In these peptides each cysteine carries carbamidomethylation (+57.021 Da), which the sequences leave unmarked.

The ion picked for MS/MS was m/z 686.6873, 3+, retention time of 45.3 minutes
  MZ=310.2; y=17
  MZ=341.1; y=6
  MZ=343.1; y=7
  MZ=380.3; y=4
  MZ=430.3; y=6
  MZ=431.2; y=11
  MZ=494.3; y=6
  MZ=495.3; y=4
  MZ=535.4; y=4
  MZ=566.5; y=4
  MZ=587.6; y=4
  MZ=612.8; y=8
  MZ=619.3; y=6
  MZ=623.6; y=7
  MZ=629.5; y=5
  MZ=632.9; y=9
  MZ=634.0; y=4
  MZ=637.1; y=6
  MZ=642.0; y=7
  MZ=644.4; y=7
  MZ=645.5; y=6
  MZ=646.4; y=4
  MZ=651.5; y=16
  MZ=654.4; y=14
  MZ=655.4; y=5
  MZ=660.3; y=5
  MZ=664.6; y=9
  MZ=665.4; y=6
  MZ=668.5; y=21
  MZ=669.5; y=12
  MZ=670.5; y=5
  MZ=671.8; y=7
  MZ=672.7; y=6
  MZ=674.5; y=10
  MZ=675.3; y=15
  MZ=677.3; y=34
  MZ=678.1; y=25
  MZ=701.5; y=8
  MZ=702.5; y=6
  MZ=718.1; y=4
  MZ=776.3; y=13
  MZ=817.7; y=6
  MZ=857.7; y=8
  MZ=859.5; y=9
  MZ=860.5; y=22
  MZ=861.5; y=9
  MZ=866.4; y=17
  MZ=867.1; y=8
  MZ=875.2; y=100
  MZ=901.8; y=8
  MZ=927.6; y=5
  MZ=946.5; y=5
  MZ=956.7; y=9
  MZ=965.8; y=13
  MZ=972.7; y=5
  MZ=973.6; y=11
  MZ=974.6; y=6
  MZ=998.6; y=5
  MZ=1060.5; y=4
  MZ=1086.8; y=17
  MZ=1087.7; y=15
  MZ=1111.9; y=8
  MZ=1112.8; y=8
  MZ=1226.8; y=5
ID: KKVCYFTANGITHIDYK, 99%
Modifications: only the fixed ones
Calculated monoisotopic mass: 2057.0404 Da
Mass error: -0.2 ppm
Organism: Staphylococcus aureus
Precursor neutral mass: 2057.040 Da
Peak annotations:
  MZ=310.2; y=17; id=y2
  MZ=341.1; y=6; id=?
  MZ=343.1; y=7; id=?
  MZ=380.3; y=4; id=?
  MZ=430.3; y=6; id=?
  MZ=431.2; y=11; id=?
  MZ=494.3; y=6; id=?
  MZ=495.3; y=4; id=?
  MZ=535.4; y=4; id=?
  MZ=566.5; y=4; id=y10^2
  MZ=587.6; y=4; id=?
  MZ=612.8; y=8; id=?
  MZ=619.3; y=6; id=?
  MZ=623.6; y=7; id=?
  MZ=629.5; y=5; id=?
  MZ=632.9; y=9; id=b11-H2O^2
  MZ=634.0; y=4; id=?
  MZ=637.1; y=6; id=?
  MZ=642.0; y=7; id=b11^2
  MZ=644.4; y=7; id=?
  MZ=645.5; y=6; id=?
  MZ=646.4; y=4; id=?
  MZ=651.5; y=16; id=?
  MZ=654.4; y=14; id=?
  MZ=655.4; y=5; id=?
  MZ=660.3; y=5; id=?
  MZ=664.6; y=9; id=?
  MZ=665.4; y=6; id=?
  MZ=668.5; y=21; id=?
  MZ=669.5; y=12; id=?
  MZ=670.5; y=5; id=?
  MZ=671.8; y=7; id=?
  MZ=672.7; y=6; id=?
  MZ=674.5; y=10; id=?
  MZ=675.3; y=15; id=y5
  MZ=677.3; y=34; id=?
  MZ=678.1; y=25; id=?
  MZ=701.5; y=8; id=?
  MZ=702.5; y=6; id=?
  MZ=718.1; y=4; id=?
  MZ=776.3; y=13; id=y6
  MZ=817.7; y=6; id=?
  MZ=857.7; y=8; id=?
  MZ=859.5; y=9; id=?
  MZ=860.5; y=22; id=?
  MZ=861.5; y=9; id=?
  MZ=866.4; y=17; id=b15-NH3^2 or b15-H2O^2
  MZ=867.1; y=8; id=?
  MZ=875.2; y=100; id=b15^2
  MZ=901.8; y=8; id=y15^2
  MZ=927.6; y=5; id=b7
  MZ=946.5; y=5; id=y8
  MZ=956.7; y=9; id=b16^2 or y16-H2O^2
  MZ=965.8; y=13; id=y16^2
  MZ=972.7; y=5; id=?
  MZ=973.6; y=11; id=?
  MZ=974.6; y=6; id=?
  MZ=998.6; y=5; id=b8
  MZ=1060.5; y=4; id=y9
  MZ=1086.8; y=17; id=?
  MZ=1087.7; y=15; id=?
  MZ=1111.9; y=8; id=?
  MZ=1112.8; y=8; id=?
  MZ=1226.8; y=5; id=?

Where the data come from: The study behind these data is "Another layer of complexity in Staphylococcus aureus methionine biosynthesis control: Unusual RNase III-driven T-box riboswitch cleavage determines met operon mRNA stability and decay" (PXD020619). In terms of species, the sample is from Staphylococcus aureus subsp. aureus str. Newman. Experimental condition: strain: Newman; material: cells; medium: chemically defined medium without methionine; treatment: methionine addition after methionine deprivation; dose: 10 mM methionine; time: 60 min after methionine addition; method: Orbitrap Elite, label-free. For digestion, trypsin was used. Fragmentation by CID. Fragment masses are of low resolution, good to about 0.5 m/z.